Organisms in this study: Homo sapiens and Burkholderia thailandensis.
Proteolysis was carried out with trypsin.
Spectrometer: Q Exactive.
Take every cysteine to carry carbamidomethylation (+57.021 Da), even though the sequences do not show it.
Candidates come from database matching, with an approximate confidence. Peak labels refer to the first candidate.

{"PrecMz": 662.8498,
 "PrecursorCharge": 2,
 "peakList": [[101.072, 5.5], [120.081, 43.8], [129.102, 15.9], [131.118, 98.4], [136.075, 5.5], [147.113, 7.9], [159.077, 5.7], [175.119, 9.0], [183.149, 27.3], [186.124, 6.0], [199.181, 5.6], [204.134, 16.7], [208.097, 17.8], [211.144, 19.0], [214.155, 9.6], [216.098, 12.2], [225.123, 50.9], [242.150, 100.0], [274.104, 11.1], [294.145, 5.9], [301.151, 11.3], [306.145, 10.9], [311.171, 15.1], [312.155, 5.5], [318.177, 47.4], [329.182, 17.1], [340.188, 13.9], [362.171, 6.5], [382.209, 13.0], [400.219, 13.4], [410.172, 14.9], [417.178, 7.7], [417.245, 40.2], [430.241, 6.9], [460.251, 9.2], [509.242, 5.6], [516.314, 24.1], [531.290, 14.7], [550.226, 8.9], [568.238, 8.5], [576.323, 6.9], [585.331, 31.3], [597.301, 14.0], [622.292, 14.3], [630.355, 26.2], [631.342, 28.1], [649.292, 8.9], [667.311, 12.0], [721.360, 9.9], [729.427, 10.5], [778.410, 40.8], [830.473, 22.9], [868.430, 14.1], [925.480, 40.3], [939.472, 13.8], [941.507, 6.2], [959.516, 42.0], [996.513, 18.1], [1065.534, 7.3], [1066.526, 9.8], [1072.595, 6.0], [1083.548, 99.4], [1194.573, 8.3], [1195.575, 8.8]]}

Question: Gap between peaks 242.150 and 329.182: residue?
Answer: That is a gap of 87.032, so it matches serine (S) (residue mass 87.032).

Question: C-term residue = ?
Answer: Lysine, K.

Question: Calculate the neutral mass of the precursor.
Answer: 1323.685 Da, which is the difference m/z − 1.00728 multiplied by 2.

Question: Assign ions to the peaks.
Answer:
y(1) +K 147.113
y(2) +G 204.134
y(3) +N 318.177
y(4) +V 417.245
y(5) +V 516.314
y(6) +D 631.342
y(7) +F 778.410
y(8) +F 925.480
y(9) +A 996.513
y(10) +S 1083.548
b(2) +LQ 242.150
b(3) +S 329.182
b(4) +A 400.219
y(1)-H2O 129.102
y(2)-H2O 186.124
y(3)-NH3 301.151
y(10)-H2O 1065.534
y(10)-NH3 1066.526
y(11)-NH3 1194.573
y(11)-H2O(2+) 597.301
b(2)-NH3 225.123
b(3)-H2O 311.171
b(3)-NH3 312.155
b(4)-H2O 382.209
a(2) 214.155
int(SA) 159.077
int(QS) 216.098
int(SAF) 306.145
int(FDV) 362.171
int(FFD) 410.172
int(FFDV) 509.242
Q immonium 101.072
F immonium 120.081
y(11)-NH3 isotope 1195.575

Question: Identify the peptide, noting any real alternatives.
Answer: {"LQSAFFDVVNGK": "very strong, 99%"}